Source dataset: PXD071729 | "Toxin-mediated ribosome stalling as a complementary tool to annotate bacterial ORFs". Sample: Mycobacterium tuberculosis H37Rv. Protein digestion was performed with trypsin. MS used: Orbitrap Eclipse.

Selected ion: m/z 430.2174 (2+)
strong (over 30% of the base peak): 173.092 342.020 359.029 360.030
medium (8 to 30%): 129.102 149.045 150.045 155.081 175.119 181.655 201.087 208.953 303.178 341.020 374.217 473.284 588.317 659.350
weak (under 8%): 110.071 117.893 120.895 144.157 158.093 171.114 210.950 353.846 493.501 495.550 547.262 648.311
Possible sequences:
1) AEADVAAGR [very high]
Modified residues: none
Formula: C34H58N12O14
Precursor error: +0.8 ppm
Share of listed intensity explained: 34%
Cleavages seen: 6 of 8
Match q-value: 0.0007
Species: Mycobacterium tuberculosis
Neutral mass: 858.420 Da
Interpreted peaks: 158.093 y1-NH3, 173.092 a2, 175.119 y1, 201.087 b2, 303.178 y3, 374.217 y4, 473.284 y5, 588.317 y6, 659.350 y7